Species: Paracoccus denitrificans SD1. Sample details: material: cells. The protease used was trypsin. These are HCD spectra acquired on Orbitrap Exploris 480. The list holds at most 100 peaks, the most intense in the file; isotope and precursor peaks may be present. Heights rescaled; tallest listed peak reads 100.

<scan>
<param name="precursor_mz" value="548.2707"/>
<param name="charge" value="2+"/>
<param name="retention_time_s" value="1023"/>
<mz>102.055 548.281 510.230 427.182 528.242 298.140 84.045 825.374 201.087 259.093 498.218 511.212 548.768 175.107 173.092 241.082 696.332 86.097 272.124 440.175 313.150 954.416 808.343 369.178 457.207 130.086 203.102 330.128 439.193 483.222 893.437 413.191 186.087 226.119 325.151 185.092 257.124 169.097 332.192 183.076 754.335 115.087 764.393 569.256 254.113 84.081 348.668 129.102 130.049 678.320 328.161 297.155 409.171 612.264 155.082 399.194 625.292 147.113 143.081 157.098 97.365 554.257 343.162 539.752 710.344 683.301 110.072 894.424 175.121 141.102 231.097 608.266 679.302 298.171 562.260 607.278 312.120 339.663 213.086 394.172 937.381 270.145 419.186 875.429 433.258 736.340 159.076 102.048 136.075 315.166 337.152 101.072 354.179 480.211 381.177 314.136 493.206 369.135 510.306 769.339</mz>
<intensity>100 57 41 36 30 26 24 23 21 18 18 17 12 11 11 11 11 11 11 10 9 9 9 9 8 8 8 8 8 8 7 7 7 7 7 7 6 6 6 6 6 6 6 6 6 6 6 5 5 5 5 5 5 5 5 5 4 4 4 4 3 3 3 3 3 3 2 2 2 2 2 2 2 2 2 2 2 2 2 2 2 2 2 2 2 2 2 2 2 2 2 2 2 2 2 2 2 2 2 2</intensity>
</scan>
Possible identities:
#1 TTESTMIGQK: 90%
Modified residues: none
Molecular formula: C44H78N12O18S
Error: -0.8 ppm
Intensity explained: 26%
Bond coverage: 4 of 9
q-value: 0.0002
Species: Paracoccus denitrificans
Neutral mass: 1094.527 Da
Residues whose order the peaks leave open: S4-I7, G8-Q9
Peak assignments: imm(E-H2O) 84.045 | imm(K-NH3) 84.081 | imm(L/I) 86.097 | imm(Q) 101.072 | imm(E) 102.055 | y1-H2O 129.102 | y1-NH3 130.086 | y1 147.113 | a2 175.107 | b2-H2O 185.092 | b2 203.102 | b3-H2O 314.136 | y3-NH3 315.166 | y3 332.192 | parent-NH3^2 539.752 | y7 764.393 | y8-H2O 875.429 | y8 893.437